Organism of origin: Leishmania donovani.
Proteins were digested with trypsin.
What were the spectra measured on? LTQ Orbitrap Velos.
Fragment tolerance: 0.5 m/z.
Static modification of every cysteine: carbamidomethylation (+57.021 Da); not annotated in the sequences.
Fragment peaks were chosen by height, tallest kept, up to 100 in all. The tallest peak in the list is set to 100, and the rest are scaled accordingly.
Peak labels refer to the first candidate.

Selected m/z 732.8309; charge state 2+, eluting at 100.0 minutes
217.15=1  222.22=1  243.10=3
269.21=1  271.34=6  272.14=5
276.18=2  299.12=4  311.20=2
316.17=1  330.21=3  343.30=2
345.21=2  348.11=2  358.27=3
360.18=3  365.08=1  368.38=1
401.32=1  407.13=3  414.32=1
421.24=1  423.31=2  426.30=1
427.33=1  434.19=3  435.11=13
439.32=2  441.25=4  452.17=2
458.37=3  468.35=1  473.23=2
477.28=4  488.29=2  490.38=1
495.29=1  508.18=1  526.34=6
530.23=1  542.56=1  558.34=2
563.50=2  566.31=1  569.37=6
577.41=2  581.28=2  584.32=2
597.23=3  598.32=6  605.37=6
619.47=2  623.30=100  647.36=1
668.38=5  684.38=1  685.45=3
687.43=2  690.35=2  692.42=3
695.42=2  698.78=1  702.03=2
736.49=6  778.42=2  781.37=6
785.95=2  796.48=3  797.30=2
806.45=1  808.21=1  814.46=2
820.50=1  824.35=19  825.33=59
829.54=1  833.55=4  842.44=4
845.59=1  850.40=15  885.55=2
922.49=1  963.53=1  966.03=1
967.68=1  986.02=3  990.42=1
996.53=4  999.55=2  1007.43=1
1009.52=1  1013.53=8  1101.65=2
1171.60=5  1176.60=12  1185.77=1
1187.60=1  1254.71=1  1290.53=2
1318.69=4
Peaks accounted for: 276.18 -> y2, 439.32 -> y3, 526.34 -> y4, 623.30 -> y5, 736.49 -> y6, 850.40 -> y7, 1013.53 -> y8, 1176.60 -> y9, 452.17 -> b3, 842.44 -> b6, 605.37 -> y5-H2O, 833.55 -> y7-NH3, 996.53 -> y8-NH3, 434.19 -> b3-H2O, 435.11 -> b3-NH3, 597.23 -> b4-H2O, 598.32 -> b4-NH3, 824.35 -> b6-H2O, 825.33 -> b6-NH3, 1171.60 -> b9-H2O
Proposed peptides:
  QCYYNIPSYEK (prob. 99%)
Chemical formula: C66H93N15O21S; Calculated monoisotopic mass: 1463.6391 Da; Precursor mass error: +5.5 ppm; Bonds covered: 8 of 10; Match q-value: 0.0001; Source protein: ATP synthase F1 subunit gamma protein, putative (CGC20_21900, A0A3S7WWT4); Residues: 170-180; Neutral mass: 1463.647 Da